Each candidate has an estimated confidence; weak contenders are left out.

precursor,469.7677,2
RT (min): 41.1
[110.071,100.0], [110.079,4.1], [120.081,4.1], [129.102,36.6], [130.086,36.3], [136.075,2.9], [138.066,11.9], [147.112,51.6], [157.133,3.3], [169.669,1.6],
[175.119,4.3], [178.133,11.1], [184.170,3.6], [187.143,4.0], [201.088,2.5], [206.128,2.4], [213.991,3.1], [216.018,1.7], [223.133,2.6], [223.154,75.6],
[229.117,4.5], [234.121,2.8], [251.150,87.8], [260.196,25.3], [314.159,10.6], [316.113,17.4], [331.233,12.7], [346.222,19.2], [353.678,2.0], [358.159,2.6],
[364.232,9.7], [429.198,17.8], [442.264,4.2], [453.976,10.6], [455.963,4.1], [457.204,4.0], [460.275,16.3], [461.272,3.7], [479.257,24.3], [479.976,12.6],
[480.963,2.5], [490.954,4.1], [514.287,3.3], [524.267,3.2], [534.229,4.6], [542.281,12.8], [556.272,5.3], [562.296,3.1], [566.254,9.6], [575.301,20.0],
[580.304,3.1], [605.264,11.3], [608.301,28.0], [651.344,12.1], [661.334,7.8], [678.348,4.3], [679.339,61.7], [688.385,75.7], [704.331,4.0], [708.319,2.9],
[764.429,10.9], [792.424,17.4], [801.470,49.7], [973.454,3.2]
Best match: HLLN[Deamidated]EALK [0.99]
Modified residues: deamidation on N4; Precursor mass error: -2.6 ppm; Protein: Kelch-like protein 28 (KLHL28, Q9NXS3); Neutral mass: 937.521 Da
Labelled peaks: 110.07 immonium H, 129.10 y1-H2O, 130.09 y1-NH3, 147.11 y1, 201.09 int. EA, 223.15 a2, 229.12 int. LN[Deamidated], 251.15 b2, 260.20 y2, 316.11 int. N[Deamidated]EA, 331.23 y3, 346.22 b3-H2O, 358.16 int. LN[Deamidated]E, 364.23 b3, 429.20 int. LN[Deamidated]EA, 442.26 y4-H2O, 460.28 y4, 479.26 b4, 575.30 y5, 580.30 a5, 608.30 b5, 651.34 a6, 661.33 b6-H2O, 679.34 b6, 688.39 y6, 764.43 a7, 792.42 b7, 801.47 y7

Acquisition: The sample comes from Homo sapiens. Peptides were produced with trypsin as the protease. Fragmentation type: HCD.